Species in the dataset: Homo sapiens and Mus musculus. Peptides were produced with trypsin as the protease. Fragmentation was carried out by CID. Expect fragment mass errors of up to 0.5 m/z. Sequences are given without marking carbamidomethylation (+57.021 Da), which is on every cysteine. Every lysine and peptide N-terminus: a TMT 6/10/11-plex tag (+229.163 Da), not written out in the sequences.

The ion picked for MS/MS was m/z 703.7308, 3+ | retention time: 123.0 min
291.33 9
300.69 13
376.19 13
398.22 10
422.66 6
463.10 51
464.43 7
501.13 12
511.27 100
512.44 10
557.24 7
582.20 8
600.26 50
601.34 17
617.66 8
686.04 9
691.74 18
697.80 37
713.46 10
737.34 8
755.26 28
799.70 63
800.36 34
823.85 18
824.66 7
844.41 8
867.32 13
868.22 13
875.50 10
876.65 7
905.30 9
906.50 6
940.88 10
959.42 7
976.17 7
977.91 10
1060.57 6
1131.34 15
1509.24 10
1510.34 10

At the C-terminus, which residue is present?
Lysine, K.

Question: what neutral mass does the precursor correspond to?
It comes to 2108.171 Da, via (m/z − 1.00728) × 3.

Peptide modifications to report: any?
No, nothing to report.

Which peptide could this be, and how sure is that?
PAIPPVASSTDMLHSK (confident, 99%)

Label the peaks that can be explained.
300.69 y3++
376.19 y1
398.22 b2
422.66 y5++
463.10 y2
511.27 b3
512.44 b3 iso1
582.20 y3-H2O
600.26 y3
601.34 y3 iso1
617.66 y9++
697.80 p-H2O+++
713.46 y4
755.26 b13++
799.70 y13++
823.85 b14++
844.41 y5
867.32 b15++
875.50 b7
876.65 b7 iso1
959.42 y6
1060.57 y7

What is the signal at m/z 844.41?
That's y5 at m/z 844.41, in other words the last 5 residues (MLHSK), charge 1+.

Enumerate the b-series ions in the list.
b2, b3, b7, b13, b14 and b15.